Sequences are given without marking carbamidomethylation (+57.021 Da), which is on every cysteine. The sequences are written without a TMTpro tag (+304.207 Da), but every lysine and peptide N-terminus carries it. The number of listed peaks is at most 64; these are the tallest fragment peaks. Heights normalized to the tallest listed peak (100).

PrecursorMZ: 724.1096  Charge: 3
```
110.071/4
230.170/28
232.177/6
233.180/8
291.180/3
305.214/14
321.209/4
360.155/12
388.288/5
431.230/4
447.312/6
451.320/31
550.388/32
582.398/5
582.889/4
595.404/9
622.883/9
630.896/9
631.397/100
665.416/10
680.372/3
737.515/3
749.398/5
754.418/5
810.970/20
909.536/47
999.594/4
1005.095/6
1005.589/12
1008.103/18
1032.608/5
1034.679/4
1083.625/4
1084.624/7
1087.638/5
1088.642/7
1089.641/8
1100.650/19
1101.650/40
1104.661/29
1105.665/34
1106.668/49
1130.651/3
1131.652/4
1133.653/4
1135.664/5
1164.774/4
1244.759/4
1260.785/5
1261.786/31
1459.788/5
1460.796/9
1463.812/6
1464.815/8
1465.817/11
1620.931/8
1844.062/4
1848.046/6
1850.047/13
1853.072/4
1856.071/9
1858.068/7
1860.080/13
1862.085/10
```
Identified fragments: 305.214 is cleaved tag, 360.155 is internal DPF, 447.312 is b2(2+), 451.320 is y1, 550.388 is y2, 622.883 is b6-NH3(2+), 631.397 is b6(2+), 665.416 is y3, 737.515 is b1, 810.970 is b9(2+), 909.536 is y5, 1244.759 is b6-NH3, 1261.786 is b6, 1620.931 is b9
Suggested sequence: KRPVGDPFDVK
Confidence: 0.99
Formula: C81[13C]21H167N19[15N]6O25
Monoisotopic mass: 2169.3092 Da
Error: -1.0 ppm
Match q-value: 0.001
Residues the ladder does not order: P3-D6, P7-F8

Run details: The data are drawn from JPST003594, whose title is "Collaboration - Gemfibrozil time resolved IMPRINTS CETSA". Sample from Homo sapiens. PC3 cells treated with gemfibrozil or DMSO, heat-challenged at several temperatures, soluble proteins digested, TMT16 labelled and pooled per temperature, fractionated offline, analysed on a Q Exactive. Recorded for this sample: strain: PC3; fraction: 17. The proteins underwent trypsin digestion. Recorded with HCD fragmentation (instrument: Q Exactive).